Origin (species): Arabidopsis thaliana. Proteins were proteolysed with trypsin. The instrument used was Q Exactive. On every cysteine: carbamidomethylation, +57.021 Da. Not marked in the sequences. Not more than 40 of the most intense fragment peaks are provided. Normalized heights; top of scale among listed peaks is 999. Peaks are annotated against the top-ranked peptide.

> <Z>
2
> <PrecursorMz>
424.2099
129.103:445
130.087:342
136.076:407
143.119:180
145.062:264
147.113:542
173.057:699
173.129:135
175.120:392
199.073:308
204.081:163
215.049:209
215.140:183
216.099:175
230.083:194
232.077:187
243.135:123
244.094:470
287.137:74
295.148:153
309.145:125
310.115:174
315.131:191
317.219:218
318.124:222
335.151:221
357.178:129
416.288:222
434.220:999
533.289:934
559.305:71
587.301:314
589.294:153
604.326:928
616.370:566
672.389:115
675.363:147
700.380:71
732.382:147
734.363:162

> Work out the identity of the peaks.
434.22 [y3], 604.33 [y5], 244.09 [b2], 175.12 [y1], 587.30 [y5-NH3], 318.12 [y2-NH3], 335.15 [y2], 216.10 [a2], 732.38 [y6], 357.18 [b3]

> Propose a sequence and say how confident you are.
DQLGVCR - 99%

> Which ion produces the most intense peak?
m/z 434.220 is identified as y3, representing the last 3 residues (VCR), charge 1+.

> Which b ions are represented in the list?
b2 and b3.

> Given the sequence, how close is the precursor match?
Referenced to the computed m/z of 424.2082, the error is +4.1 ppm.